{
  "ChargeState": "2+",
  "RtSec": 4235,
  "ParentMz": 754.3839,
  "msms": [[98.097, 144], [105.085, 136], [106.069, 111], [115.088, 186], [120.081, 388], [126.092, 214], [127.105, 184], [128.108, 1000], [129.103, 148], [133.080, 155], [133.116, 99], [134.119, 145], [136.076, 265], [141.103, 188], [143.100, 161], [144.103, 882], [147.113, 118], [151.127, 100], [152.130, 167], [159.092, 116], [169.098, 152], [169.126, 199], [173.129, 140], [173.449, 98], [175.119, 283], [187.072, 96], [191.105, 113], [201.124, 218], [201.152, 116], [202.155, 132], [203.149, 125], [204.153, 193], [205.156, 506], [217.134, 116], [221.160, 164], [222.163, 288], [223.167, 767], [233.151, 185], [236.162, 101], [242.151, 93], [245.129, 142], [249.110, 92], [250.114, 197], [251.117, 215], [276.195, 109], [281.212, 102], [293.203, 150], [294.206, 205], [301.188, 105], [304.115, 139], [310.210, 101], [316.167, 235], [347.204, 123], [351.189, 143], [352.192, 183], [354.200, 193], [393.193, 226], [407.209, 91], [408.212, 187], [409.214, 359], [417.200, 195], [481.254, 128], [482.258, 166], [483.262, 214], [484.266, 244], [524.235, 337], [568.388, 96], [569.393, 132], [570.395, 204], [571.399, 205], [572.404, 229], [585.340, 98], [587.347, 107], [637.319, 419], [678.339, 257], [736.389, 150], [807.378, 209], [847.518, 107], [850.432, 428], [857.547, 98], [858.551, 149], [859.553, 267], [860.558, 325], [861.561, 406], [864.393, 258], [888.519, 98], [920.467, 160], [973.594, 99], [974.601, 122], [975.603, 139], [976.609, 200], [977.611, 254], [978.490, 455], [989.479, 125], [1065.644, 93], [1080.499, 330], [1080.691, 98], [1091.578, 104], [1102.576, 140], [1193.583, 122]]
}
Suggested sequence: ISTDLQNVIMSMR, 0.90
Formula: C62H110N18O21S2; Error: -0.1 ppm; Explained intensity: 15%; Cleavages seen: 9 of 12; Precursor neutral mass: 1506.753 Da
Assigned peaks: 173.129 = a2, 175.119 = y1, 201.124 = b2, 393.193 = y3, 417.200 = b4, 524.235 = y4, 637.319 = y5, 736.389 = y6, 850.432 = y7, 978.490 = y8, 1091.578 = y9

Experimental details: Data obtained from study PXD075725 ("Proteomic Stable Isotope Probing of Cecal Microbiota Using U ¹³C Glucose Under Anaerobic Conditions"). Protease for the digest: trypsin. Fragmentation was carried out by HCD, with Orbitrap Fusion Lumos as the instrument.